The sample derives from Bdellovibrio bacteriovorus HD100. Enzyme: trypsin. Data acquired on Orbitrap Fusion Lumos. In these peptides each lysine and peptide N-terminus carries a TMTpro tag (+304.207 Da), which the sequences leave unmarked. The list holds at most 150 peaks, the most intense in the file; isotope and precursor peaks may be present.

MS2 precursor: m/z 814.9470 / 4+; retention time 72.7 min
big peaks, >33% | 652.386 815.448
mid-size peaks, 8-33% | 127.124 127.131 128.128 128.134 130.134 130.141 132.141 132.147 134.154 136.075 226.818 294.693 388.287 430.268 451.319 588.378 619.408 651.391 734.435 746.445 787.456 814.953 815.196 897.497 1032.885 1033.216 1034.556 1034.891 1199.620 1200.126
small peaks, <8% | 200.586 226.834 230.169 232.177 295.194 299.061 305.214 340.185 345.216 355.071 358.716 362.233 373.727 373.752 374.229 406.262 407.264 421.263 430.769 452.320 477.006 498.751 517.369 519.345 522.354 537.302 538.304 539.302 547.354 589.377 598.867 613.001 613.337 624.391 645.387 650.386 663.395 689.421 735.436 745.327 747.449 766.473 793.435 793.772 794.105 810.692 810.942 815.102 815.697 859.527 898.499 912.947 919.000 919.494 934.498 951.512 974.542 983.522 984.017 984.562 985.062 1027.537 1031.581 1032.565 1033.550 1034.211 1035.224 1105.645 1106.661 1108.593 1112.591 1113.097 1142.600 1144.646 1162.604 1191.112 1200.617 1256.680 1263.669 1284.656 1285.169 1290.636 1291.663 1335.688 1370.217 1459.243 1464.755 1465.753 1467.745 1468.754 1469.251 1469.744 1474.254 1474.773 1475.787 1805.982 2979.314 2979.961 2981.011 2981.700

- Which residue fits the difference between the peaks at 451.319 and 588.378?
  gap=137.059; residue=histidine (H); residue mass=137.059

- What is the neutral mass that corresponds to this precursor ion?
  It is 3255.759 Da, since (m/z − 1.00728) × 4 gives that value.

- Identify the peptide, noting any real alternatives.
  TIGSAYYTENKEFLGDIGTHK
Confidence in the match: 99%
Other candidates: none close

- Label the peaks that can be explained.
  * 451.319 = y1
* 588.378 = y2
* 294.693 = y2++
* 689.421 = y3
* 345.216 = y3++
* 746.445 = y4
* 373.727 = y4++
* 859.527 = y5
* 430.268 = y5++
* 1031.581 = y7
* 406.262 = b1
* 519.345 = b2
* 663.395 = b4
* 734.435 = b5
* 897.497 = b6
* 1290.636 = b9
* 919.000 = b11++
* 983.522 = b12++
* 1199.620 = b16++
* 421.263 = y5-H2O++
* 645.387 = b4-H2O
* 1191.112 = b16-NH3++
* 810.692 = precursor-NH3++++
* 547.354 = internal-NK
* 136.075 = imm. Y
* 305.214 = whole tag
* 127.124 = reporter ion
* 127.131 = reporter ion
* 128.128 = reporter ion
* 128.134 = reporter ion
* 130.134 = reporter ion
* 130.141 = reporter ion
* 132.141 = reporter ion
* 132.147 = reporter ion
* 134.154 = reporter ion
* 295.194 = y2++ iso1
* 374.229 = y4++ iso1
* 407.264 = b1 iso1
* 430.769 = y5++ iso1
* 452.320 = y1 iso1
* 589.377 = y2 iso1
* 735.436 = b5 iso1
* 747.449 = y4 iso1
* 810.942 = precursor-NH3++++ iso1
* 898.499 = b6 iso1
* 919.494 = b11++ iso1
* 984.017 = b12++ iso1
* 1200.126 = b16++ iso1
* 1200.617 = b16++ iso2